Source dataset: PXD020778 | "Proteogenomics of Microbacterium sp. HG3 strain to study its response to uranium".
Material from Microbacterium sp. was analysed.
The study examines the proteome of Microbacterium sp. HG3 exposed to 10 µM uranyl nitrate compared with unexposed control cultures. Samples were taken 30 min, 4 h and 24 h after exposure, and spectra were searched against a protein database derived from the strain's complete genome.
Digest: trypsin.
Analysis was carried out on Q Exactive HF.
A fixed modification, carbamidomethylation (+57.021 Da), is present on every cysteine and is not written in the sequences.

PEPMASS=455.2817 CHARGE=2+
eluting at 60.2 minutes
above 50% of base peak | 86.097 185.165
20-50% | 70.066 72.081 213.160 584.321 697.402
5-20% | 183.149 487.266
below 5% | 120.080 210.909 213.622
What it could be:
1) LVLPPGWK (0.90)
Mods: none
Formula: C46H72N10O9
Calculated mass: 908.5484 Da
Error: +0.5 ppm
Cleavages seen: 3 of 7
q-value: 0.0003
Ions assigned:
- 70.066: imm P
- 72.081: imm V
- 86.097: imm L/I
- 185.165: a_2
- 213.160: b_2
- 487.266: y_4
- 584.321: y_5
- 697.402: y_6